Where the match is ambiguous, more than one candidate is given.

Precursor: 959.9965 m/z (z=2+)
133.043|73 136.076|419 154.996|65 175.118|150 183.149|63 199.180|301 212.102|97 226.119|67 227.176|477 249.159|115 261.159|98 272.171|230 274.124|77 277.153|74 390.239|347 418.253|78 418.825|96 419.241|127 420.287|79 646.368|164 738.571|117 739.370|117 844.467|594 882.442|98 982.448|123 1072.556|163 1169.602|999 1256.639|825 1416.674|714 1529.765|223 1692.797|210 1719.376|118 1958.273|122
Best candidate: LIYLC(cam)SPNNPTGGLFPR (confidence 0.99)
PTMs: carbamidomethylation on C5
Precursor error: +0.7 ppm
Bond coverage: 11 of 16
Precursor neutral mass: 1917.978 Da
Order not fixed by the main ion series: P10-T11, G12-L14
Annotation:
immonium C(cam): 133.043
immonium Y: 136.076
y1: 175.118
a2: 199.180
int(PN): 212.102
b2: 227.176
int(IY-CO): 249.159
int(LF): 261.159
y2: 272.171
int(LC(cam)): 274.124
int(IY): 277.153
b3: 390.239
y3: 419.241
y6: 646.368
y8: 844.467
y10: 1072.556
y11: 1169.602
y12: 1256.639
y13: 1416.674
y14: 1529.765

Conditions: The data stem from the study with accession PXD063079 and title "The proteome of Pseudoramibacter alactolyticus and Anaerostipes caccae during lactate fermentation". Organisms in this study: Anaerostipes caccae and Pseudoramibacter alactolyticus. The sample: material: cells; time: mid-exponential phase. Protease used: trypsin. The peptide ions were fragmented by HCD; the mass spectrometer was Q Exactive.